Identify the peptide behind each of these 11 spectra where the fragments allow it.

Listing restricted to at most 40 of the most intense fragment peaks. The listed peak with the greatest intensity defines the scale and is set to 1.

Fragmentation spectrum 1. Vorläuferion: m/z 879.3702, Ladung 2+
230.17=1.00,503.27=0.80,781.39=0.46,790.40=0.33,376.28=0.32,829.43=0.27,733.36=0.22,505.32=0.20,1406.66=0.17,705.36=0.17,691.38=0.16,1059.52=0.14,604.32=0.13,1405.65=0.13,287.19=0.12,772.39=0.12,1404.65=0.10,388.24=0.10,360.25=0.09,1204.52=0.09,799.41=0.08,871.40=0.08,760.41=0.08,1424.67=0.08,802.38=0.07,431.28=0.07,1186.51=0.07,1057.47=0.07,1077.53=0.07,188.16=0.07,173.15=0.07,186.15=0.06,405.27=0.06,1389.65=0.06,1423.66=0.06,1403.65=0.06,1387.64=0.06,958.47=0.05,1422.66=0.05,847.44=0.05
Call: [TMT6plex]-GTDTES[Phospho]S[Phospho]GEEK[TMT6plex] (prob. 98%)
Matched intensity: 54% | Source protein: DDB1- and CUL4-associated factor 8 (Dcaf8, Q8N7N5) | Order not shown by the fragments: G8-E9
Interpreted peaks: {"y(1)": 376.28, "y(2)": 505.32, "y(4)": 691.38, "b(1)": 287.19, "b(2)": 388.24, "b(3)": 503.27, "b(4)": 604.32, "b(5)": 733.36, "y(5)-H3PO4": 760.41, "b(6)-H3PO4": 802.38, "a(2)": 360.25, "a(5)": 705.36, "whole tag": 230.17}

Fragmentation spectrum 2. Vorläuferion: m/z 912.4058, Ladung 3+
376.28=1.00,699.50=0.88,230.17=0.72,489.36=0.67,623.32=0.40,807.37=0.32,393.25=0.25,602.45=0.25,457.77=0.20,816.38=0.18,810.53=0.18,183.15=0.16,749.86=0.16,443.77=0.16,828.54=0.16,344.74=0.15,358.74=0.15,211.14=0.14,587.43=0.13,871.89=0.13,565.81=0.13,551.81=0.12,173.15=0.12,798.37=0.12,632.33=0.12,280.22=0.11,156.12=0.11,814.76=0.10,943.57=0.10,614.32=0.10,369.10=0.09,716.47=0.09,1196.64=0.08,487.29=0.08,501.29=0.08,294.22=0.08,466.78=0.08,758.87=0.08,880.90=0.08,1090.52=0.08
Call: [TMT6plex]-K[TMT6plex]ES[Phospho]ESEDS[Phospho]S[Phospho]DDEPLIK[TMT6plex] (prob. 90%) / [TMT6plex]-K[TMT6plex]ESES[Phospho]EDS[Phospho]S[Phospho]DDEPLIK[TMT6plex] (prob. 10%)
The doubt is over which residue is modified.
Matched intensity: 69% | Source protein: Protein DEK (Dek, Q7TNV0) | Order not shown by the fragments: S3-D10
Interpreted peaks, taking the likeliest candidate: {"y(1)": 376.28, "y(2)": 489.36, "y(3)": 602.45, "y(4)": 699.50, "y(5)": 828.54, "y(6)": 943.57, "b(1)": 587.43, "b(1)++": 294.22, "b(2)": 716.47, "b(2)++": 358.74, "y(5)-H2O": 810.53, "b(3)-H3PO4++": 393.25, "b(4)-H3PO4++": 457.77, "b(5)-H3PO4++": 501.29, "b(6)-H3PO4++": 565.81, "b(7)-H3PO4++": 623.32, "int PL-CO": 183.15, "int PL": 211.14, "whole tag": 230.17}

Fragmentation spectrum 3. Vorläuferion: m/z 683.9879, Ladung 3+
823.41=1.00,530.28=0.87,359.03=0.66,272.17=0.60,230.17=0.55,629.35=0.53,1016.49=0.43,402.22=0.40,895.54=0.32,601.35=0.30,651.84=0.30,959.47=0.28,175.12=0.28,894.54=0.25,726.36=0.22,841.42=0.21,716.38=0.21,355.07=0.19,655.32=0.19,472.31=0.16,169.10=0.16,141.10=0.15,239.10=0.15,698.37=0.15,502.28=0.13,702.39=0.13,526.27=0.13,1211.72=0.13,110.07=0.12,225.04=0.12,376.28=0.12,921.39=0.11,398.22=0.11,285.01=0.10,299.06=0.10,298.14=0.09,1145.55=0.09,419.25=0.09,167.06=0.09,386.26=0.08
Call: [TMT6plex]-GDQVSQN[Deamidated]GLPAEQGS[Phospho]PR (prob. 90%) / [TMT6plex]-GDQVSQ[Deamidated]NGLPAEQGS[Phospho]PR (prob. 5%)
The doubt is over which residue is modified.
Matched intensity: 67% | Source protein: Spectrin beta chain, non-erythrocytic 1 (Sptbn1, Q62261) | Order not shown by the fragments: G1-D2, Q6-N7, P10-S15
Interpreted peaks, taking the likeliest candidate: {"y(1)": 175.12, "y(2)": 272.17, "y(8)": 921.39, "b(2)": 402.22, "b(3)": 530.28, "b(4)": 629.35, "b(5)": 716.38, "b(7)": 959.47, "b(8)": 1016.49, "y(4)-H3PO4": 398.22, "y(5)-H3PO4": 526.27, "y(6)-H3PO4": 655.32, "y(7)-H3PO4": 726.36, "y(8)-H3PO4": 823.41, "b(5)-H2O": 698.37, "a(3)": 502.28, "a(4)": 601.35, "int PA-CO": 141.10, "int PA": 169.10, "int PAE": 298.14, "whole tag": 230.17}

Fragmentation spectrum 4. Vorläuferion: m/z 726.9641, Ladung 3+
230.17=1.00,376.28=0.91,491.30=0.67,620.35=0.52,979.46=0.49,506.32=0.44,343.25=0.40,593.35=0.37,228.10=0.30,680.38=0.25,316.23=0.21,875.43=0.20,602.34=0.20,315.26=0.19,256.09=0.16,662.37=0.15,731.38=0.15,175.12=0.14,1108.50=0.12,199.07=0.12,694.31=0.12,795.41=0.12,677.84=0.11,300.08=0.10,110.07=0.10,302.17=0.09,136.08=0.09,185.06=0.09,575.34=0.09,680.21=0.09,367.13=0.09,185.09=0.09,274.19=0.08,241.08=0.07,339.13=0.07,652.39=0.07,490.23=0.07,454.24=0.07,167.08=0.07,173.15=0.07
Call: [TMT6plex]-IYSSDS[Phospho]DEGS[Phospho]EEDK[TMT6plex] (prob. 99%)
Matched intensity: 74% | Source protein: RNA polymerase-associated protein LEO1 (Leo1, Q5XJE5) | Order not shown by the fragments: S6-E11
Interpreted peaks: {"y(1)": 376.28, "y(2)": 491.30, "y(3)": 620.35, "b(1)": 343.25, "b(2)": 506.32, "b(3)": 593.35, "b(4)": 680.38, "b(5)": 795.41, "y(3)-H2O": 602.34, "y(4)-H2O": 731.38, "y(6)-H3PO4": 875.43, "b(3)-H2O": 575.34, "b(4)-H2O": 662.37, "b(7)-H3PO4": 979.46, "b(8)-H3PO4": 1108.50, "a(1)": 315.26, "a(4)": 652.39, "imm Y": 136.08, "whole tag": 230.17}

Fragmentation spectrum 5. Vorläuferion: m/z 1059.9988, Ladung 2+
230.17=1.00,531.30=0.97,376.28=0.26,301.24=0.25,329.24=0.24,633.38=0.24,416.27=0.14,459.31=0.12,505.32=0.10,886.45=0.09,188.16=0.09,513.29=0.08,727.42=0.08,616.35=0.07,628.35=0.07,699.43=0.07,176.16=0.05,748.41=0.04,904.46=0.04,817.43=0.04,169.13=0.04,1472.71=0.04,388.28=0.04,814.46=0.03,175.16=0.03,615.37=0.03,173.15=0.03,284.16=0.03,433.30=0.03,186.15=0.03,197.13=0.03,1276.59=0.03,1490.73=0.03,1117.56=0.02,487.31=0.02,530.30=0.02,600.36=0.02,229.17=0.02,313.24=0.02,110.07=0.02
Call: [TMT6plex]-VSDPVSSSESS[Phospho]DQEK[TMT6plex] (prob. 80%) / [TMT6plex]-VSDPVSSSES[Phospho]SDQEK[TMT6plex] (prob. 15%)
The doubt is over which residue is modified.
Source protein: Treacle protein (Tcof1, O08784)
Interpreted peaks, taking the likeliest candidate: {"y(1)": 376.28, "y(2)": 505.32, "y(3)": 633.38, "y(4)": 748.41, "b(1)": 329.24, "b(2)": 416.27, "b(3)": 531.30, "b(4)": 628.35, "b(5)": 727.42, "b(6)": 814.46, "b(9)": 1117.56, "y(2)-H2O": 487.31, "y(3)-H2O": 615.37, "y(3)-NH3": 616.35, "y(5)-H3PO4": 817.43, "y(6)-H3PO4": 904.46, "y(12)-H3PO4": 1490.73, "b(3)-H2O": 513.29, "a(1)": 301.24, "a(2)": 388.28, "a(4)": 600.36, "a(5)": 699.43, "int PV-CO": 169.13, "int PV": 197.13, "int PVS": 284.16, "whole tag": 230.17}

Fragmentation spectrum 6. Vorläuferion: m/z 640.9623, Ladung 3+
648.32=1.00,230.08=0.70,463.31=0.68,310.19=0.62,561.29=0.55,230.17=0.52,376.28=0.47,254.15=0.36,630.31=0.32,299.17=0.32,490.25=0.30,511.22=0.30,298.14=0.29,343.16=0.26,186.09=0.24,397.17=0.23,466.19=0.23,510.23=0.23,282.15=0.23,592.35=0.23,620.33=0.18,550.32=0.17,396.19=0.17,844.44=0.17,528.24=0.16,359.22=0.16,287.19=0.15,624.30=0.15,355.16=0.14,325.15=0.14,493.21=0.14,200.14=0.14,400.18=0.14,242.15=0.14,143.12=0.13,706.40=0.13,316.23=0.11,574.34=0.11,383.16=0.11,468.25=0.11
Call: [TMT6plex]-EMASPSS[Phospho]ESNESK[TMT6plex] (prob. 35%) / [TMT6plex]-EMASPS[Phospho]SESNESK[TMT6plex] (prob. 30%) / [TMT6plex]-EMASPSSES[Phospho]NESK[TMT6plex] (prob. 25%)
The doubt is over which residue is modified.
Source protein: SEC23-interacting protein (Sec23ip, Q6NZC7)
Interpreted peaks, taking the likeliest candidate: {"y(1)": 376.28, "y(2)": 463.31, "y(3)": 592.35, "y(4)": 706.40, "b(1)": 359.22, "b(2)": 490.25, "b(3)": 561.29, "b(4)": 648.32, "y(3)-H2O": 574.34, "b(4)-H2O": 630.31, "a(4)": 620.33, "int ASPS": 343.16, "whole tag": 230.17}

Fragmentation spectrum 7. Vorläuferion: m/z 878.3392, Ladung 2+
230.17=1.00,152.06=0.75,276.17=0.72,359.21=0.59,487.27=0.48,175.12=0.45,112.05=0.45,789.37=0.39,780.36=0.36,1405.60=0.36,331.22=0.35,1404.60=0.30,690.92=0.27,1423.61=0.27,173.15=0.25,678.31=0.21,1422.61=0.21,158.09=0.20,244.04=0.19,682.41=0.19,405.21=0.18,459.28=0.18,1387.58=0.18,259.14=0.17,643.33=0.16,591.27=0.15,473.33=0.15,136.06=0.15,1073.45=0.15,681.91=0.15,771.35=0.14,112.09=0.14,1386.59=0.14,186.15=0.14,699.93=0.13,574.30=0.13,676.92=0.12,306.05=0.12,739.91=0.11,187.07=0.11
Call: [TMT6plex]-EQSS[Phospho]QES[Phospho]GEETR (prob. 90%) / [TMT6plex]-EQS[Phospho]SQES[Phospho]GEETR (prob. 5%)
The doubt is over which residue is modified.
Matched intensity: 45% | Source protein: Secretogranin-1 (Chgb, P16014) | Order not shown by the fragments: S4-S7, G8-E9
Interpreted peaks, taking the likeliest candidate: {"y(1)": 175.12, "y(2)": 276.17, "y(3)": 405.21, "y(5)": 591.27, "b(1)": 359.21, "b(2)": 487.27, "b(3)": 574.30, "y(1)-NH3": 158.09, "y(2)-NH3": 259.14, "b(4)-H3PO4": 643.33, "a(1)": 331.22, "a(2)": 459.28, "imm R-NH3": 112.09, "whole tag": 230.17}

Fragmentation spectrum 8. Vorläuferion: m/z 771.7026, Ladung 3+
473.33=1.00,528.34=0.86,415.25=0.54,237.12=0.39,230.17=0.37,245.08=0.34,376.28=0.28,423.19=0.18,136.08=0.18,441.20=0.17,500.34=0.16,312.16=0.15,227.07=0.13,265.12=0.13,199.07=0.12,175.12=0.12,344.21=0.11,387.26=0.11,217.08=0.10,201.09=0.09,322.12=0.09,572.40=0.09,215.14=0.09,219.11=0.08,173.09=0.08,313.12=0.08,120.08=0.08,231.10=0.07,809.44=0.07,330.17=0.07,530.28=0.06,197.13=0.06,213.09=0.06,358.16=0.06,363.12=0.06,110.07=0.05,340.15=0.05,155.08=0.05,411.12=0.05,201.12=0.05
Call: no peptide assigned

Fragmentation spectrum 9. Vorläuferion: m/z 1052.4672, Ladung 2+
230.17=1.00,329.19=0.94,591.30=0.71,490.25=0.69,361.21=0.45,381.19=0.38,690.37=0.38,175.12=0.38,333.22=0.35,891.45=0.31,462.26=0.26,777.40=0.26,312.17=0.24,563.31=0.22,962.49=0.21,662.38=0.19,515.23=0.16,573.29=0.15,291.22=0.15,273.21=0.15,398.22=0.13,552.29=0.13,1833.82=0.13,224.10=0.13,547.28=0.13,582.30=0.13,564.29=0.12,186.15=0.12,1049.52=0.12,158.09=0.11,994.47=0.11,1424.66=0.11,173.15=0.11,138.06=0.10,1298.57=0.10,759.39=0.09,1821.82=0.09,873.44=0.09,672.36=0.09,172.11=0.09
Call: [TMT6plex]-METVSNASSSSNPSS[Phospho]PGR (prob. 95%)
Matched intensity: 78% | Source protein: Sister chromatid cohesion protein PDS5 homolog B (Pds5b, Q4VA53) | Order not shown by the fragments: S9-N12, P13-S15, P16-G17
Interpreted peaks: {"y(1)": 175.12, "y(3)": 329.19, "b(1)": 361.21, "b(2)": 490.25, "b(3)": 591.30, "b(4)": 690.37, "b(5)": 777.40, "b(6)": 891.45, "b(7)": 962.49, "b(8)": 1049.52, "b(12)": 1424.66, "y(1)-NH3": 158.09, "y(3)-NH3": 312.17, "y(4)-H3PO4": 398.22, "y(6)-H3PO4": 582.30, "b(3)-H2O": 573.29, "b(4)-H2O": 672.36, "b(5)-H2O": 759.39, "b(6)-H2O": 873.44, "a(1)": 333.22, "a(2)": 462.26, "a(3)": 563.31, "a(4)": 662.38, "whole tag": 230.17}

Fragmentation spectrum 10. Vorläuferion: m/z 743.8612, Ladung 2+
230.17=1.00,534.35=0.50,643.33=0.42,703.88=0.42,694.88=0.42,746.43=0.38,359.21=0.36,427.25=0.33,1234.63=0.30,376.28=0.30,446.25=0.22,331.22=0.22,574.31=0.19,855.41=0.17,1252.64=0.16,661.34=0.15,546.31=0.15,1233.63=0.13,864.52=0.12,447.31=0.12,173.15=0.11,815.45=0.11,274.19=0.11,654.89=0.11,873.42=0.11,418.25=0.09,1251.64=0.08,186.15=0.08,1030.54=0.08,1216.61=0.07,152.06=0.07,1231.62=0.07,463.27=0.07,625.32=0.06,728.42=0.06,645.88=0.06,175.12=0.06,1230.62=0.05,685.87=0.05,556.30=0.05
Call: [TMT6plex]-ESQS[Phospho]PDSAK[TMT6plex] (prob. 90%)
Matched intensity: 64% | Order not shown by the fragments: P5-D6
Interpreted peaks: {"y(1)": 376.28, "y(2)": 447.31, "y(3)": 534.35, "y(5)": 746.43, "b(1)": 359.21, "b(2)": 446.25, "b(3)": 574.31, "y(5)-H2O": 728.42, "y(6)-H3PO4": 815.45, "y(8)-H3PO4": 1030.54, "b(3)-H2O": 556.30, "b(4)-H3PO4": 643.33, "b(6)-H3PO4": 855.41, "a(1)": 331.22, "a(2)": 418.25, "a(3)": 546.31, "prec-H3PO4++": 694.88, "whole tag": 230.17}

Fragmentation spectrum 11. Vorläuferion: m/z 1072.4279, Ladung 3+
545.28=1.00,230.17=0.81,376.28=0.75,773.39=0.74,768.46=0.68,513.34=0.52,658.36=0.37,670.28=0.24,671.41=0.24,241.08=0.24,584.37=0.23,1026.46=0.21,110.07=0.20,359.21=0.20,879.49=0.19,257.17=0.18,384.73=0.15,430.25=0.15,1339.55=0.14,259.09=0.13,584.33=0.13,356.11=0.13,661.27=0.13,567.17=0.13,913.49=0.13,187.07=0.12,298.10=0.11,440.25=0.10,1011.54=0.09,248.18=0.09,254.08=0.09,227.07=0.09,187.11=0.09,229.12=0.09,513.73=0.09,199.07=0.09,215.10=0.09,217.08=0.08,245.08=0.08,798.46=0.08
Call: no reliable match

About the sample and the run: The sample analysed here came from Mus musculus.